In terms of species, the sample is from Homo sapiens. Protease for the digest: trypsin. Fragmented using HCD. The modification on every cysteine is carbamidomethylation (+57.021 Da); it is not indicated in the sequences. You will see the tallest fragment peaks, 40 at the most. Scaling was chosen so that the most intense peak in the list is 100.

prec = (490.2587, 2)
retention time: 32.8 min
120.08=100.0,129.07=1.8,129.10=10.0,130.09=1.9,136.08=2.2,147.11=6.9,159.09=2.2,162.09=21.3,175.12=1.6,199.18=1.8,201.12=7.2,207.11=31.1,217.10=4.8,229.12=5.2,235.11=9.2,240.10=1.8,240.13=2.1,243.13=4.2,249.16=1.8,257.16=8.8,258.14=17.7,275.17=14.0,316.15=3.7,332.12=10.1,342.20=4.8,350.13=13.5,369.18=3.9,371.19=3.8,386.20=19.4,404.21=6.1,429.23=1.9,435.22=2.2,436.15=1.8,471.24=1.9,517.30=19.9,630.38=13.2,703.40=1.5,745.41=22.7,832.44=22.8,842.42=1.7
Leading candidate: FSDIIEQK, very high, 99%
Precursor mass error: +0.6 ppm | Matched intensity: 88% | Backbone bonds with an ion: 7 of 7 | Order not fixed by the main ion series: none
Identified fragments: 120.08 imm(F) | 129.10 y1-H2O | 130.09 y1-NH3 | 147.11 y1 | 201.12 DI-CO internal | 207.11 a2 | 217.10 b2-H2O | 229.12 DI internal | 235.11 b2 | 243.13 IE internal | 257.16 y2-H2O | 258.14 y2-NH3 | 275.17 y2 | 316.15 SDI internal | 332.12 b3-H2O | 342.20 DII internal | 350.13 b3 | 371.19 IEQ internal | 386.20 y3-H2O | 404.21 y3 | 429.23 SDII internal | 471.24 DIIE internal | 517.30 y4 | 630.38 y5 | 745.41 y6 | 832.44 y7